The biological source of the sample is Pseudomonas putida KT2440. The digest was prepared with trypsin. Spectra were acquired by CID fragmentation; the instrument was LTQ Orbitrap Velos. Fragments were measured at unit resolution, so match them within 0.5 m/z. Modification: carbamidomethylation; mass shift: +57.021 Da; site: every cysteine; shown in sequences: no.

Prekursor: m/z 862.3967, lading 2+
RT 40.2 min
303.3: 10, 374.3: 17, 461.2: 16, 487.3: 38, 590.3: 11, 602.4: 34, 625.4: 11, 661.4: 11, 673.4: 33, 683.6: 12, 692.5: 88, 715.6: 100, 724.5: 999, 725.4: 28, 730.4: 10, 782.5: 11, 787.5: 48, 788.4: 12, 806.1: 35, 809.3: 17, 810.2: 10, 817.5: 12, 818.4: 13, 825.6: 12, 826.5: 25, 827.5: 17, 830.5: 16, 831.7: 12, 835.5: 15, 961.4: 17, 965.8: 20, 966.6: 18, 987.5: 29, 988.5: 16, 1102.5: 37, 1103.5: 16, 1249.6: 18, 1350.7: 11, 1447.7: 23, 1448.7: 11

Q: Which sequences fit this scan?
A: LYPTM(+15.99)DEANADLAAGR [0.99]

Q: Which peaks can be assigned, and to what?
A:
487.3: y5+
602.4: y6+
673.4: y7+
715.6: y14-H2O++
724.5: y14++
787.5: y8+
788.4: y8+ M+1
806.1: y15++
987.5: y10+
988.5: y10+ M+1
1102.5: y11+
1103.5: y11+ M+1
1447.7: y14+
1448.7: y14+ M+1

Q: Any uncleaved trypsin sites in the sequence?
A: Count: 0.

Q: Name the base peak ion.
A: Peak at m/z 724.5, assigned y14++: the last 14 residues (PTMDEANADLAAGR), charge 2+.